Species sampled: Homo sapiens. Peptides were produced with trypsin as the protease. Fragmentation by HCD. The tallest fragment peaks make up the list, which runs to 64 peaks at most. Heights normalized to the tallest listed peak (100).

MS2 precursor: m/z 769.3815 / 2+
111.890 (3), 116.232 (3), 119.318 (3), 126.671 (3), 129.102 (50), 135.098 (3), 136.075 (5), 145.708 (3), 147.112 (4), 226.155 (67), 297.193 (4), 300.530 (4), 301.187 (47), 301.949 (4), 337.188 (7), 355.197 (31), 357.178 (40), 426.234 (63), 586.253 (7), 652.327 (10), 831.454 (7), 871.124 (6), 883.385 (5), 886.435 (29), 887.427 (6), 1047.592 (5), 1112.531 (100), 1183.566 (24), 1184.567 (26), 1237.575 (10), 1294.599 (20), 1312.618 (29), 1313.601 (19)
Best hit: PKEAPEPMELDGPK - 0.99
Mods: none
Mass error: -0.6 ppm
Cleavages seen: 7 of 13
Protein: Signal transducer and activator of transcription 1-alpha/beta (STAT1, P42224)
Identified fragments: y1-H2O at 129.102; y1 at 147.112; b2 at 226.155; y3 at 301.187; b3-H2O at 337.188; b3 at 355.197; b4 at 426.234; internal PMELD at 586.253; b6 at 652.327; y8 at 886.435; y10 at 1112.531; y11 at 1183.566; y11 isotope at 1184.567; b11 at 1237.575; b12 at 1294.599; y12 at 1312.618